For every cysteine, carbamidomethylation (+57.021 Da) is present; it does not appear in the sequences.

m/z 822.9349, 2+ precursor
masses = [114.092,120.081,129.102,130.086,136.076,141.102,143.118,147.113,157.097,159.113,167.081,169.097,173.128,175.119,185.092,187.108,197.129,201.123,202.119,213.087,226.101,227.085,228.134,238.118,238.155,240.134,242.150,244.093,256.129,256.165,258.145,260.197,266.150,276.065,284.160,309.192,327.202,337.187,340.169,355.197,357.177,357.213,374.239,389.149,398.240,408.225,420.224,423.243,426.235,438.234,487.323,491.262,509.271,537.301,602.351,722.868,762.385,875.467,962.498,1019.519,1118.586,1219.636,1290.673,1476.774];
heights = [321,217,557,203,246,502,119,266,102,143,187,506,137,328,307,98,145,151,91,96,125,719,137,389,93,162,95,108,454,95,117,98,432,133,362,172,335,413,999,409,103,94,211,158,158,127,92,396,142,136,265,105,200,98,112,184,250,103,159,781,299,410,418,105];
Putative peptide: APSVATVGSICDLNLK
Assignment confidence: confident
Mods: only the fixed ones
Monoisotopic mass: 1643.8553 Da
Error: -0.0 ppm
Neutral mass: 1643.855 Da
Order not shown by the fragments: A1-P2
Peaks accounted for: y9 at 1019.519; y1-H2O at 129.102; b2 at 169.097; a2 at 141.102; b3 at 256.129; PSV-H2O internal at 266.150; y12 at 1290.673; b4-H2O at 337.187; y11 at 1219.636; b4 at 355.197; b3-H2O at 238.118; PSV internal at 284.160; a4 at 327.202; PS internal at 185.092; y10 at 1118.586; y1 at 147.113; y4 at 487.323; y6 at 762.385; y3 at 374.239; y1-NH3 at 130.086; b6-H2O at 509.271; PS-H2O internal at 167.081; SVA-H2O internal at 240.134; y8 at 962.498; a5 at 398.240; ICD internal at 389.149; TV internal at 201.123; SV-CO internal at 159.113; b5 at 426.235; TV-CO internal at 173.128; a3 at 228.134; CD internal at 276.065; b5-H2O at 408.225; SVA internal at 258.145; y5 at 602.351; y14 at 1476.774; y7 at 875.467; VG internal at 157.097; SV internal at 187.108; y2 at 260.197; y3-NH3 at 357.213

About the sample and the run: Organisms in this study: Escherichia coli and Homo sapiens. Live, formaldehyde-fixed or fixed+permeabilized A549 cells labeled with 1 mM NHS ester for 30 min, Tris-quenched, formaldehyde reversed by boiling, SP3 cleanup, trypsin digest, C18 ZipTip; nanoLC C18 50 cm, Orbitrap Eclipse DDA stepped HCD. Sample conditions: strain: A549; material: cells; treatment: 4% formaldehyde fixation + 0.1% Triton X-100 permeabilization; dose: 1 mM labeling reagent; time: 30 min labeling; medium: Ham's F-12K with 10% FBS. enzyme=trypsin. The mass spectrometer used was Orbitrap Eclipse, with HCD as the fragmentation method.